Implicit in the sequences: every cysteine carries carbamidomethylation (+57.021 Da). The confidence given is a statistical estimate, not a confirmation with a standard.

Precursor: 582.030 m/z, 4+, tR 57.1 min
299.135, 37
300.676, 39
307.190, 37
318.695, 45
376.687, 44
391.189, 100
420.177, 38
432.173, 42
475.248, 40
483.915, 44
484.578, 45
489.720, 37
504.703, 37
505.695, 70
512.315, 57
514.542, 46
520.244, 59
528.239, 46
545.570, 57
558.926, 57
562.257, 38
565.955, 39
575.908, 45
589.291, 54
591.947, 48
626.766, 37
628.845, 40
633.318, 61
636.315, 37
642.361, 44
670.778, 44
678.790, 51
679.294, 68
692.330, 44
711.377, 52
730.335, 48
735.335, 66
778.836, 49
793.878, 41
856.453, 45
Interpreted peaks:
- y3+ +SER, 391.189
- y4+ +E, 520.244
- y5+ +L, 633.318
- y11++, 678.790
- y12++ +I, 735.335
- b4+, 512.315
- b7+ +ESQ, 856.453
- y6-H2O+, 730.335
- y10-NH3++, 626.766
- b6-NH3+, 711.377
- y11++ M+1, 679.294
Sequence: IRELESQISELQEDLESER with a sodium ion in place of a proton (+21.982 Da) (unlocalised) (low)
Measured neutral mass: 2324.091 Da

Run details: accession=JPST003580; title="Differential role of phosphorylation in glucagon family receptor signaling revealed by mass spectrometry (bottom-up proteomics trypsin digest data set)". Sample organism: Homo sapiens. Experimental condition: strain: FreeStyle 293-F; material: cells; treatment: vehicle (DMSO); time: 10 min. Proteolysis: trypsin.